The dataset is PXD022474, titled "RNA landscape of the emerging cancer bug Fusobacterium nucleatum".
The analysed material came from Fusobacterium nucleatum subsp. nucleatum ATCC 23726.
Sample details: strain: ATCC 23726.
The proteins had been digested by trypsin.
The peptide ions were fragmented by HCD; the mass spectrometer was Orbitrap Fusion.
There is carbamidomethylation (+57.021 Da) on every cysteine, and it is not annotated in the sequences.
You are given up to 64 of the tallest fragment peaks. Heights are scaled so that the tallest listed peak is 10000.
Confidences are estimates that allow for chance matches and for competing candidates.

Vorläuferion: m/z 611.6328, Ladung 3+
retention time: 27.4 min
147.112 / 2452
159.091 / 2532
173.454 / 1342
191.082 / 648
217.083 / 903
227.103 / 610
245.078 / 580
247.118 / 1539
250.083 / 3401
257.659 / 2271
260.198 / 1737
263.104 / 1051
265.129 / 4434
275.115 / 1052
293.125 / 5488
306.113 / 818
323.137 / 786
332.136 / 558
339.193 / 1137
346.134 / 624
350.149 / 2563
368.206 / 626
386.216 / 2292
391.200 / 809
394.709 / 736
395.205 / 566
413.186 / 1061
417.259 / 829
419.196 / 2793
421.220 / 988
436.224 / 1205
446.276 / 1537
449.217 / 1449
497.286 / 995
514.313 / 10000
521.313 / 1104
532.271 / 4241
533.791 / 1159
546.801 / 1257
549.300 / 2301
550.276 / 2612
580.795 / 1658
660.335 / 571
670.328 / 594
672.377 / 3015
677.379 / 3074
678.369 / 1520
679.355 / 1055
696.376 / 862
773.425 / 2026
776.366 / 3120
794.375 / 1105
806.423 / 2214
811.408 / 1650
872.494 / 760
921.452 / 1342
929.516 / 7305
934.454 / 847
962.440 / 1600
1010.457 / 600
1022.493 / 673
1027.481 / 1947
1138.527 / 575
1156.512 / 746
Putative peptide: KGDIIFDTDEYPNRK and a sodium ion in place of a proton (+21.982 Da), position not fixed by the fragments (90%)
Organism: Fusobacterium nucleatum
Neutral mass: 1831.877 Da
Marked peaks: 147.112 -> y1; 417.259 -> y3; 514.313 -> y4; 257.659 -> y4^2; 677.379 -> y5; 339.193 -> y5^2; 806.423 -> y6; 921.452 -> y7; 1022.493 -> y8; 323.137 -> b3; 436.224 -> b4; 549.300 -> b5; 696.376 -> b6; 811.408 -> b7; 1027.481 -> b9; 1156.512 -> b10; 497.286 -> y4-NH3; 394.709 -> y6-H2O^2; 395.205 -> y6-NH3^2; 306.113 -> b3-NH3; 419.196 -> b4-NH3; 532.271 -> b5-NH3; 678.369 -> b6-H2O; 679.355 -> b6-NH3; 794.375 -> b7-NH3; 1010.457 -> b9-NH3; 1138.527 -> b10-H2O; 521.313 -> a5; 217.083 -> int(DT); 245.078 -> int(DE); 263.104 -> int(FD); 368.206 -> int(PNR)